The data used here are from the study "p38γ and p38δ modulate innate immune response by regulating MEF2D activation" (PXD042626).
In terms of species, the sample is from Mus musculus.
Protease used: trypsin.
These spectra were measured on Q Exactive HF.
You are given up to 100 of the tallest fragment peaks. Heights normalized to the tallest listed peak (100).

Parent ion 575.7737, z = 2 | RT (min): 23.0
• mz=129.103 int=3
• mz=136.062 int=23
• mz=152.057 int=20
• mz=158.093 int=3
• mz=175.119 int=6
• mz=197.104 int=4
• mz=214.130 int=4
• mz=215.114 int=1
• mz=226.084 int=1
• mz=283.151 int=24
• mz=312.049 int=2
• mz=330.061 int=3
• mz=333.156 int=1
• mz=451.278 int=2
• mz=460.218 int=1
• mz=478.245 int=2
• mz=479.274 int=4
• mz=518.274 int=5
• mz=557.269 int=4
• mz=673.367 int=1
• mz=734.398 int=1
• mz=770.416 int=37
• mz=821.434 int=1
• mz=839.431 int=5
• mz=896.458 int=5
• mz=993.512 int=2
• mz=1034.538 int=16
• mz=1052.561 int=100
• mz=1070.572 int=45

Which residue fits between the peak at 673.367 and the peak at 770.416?
The difference is 97.049, which corresponds to proline (P), residue mass 97.053.

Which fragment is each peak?
175.119 y1
673.367 y7
770.416 y8
214.130 b2
158.093 y1-NH3
215.114 y2-NH3
460.218 y5-NH3
557.269 y6-NH3
839.431 y9-H3PO4
896.458 y10-H3PO4
197.104 b2-NH3
283.151 b3-H3PO4
479.274 b5-H3PO4
734.398 b8-H3PO4
821.434 b9-H3PO4

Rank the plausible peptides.
- RGS(ph)PVPASSGR [0.99]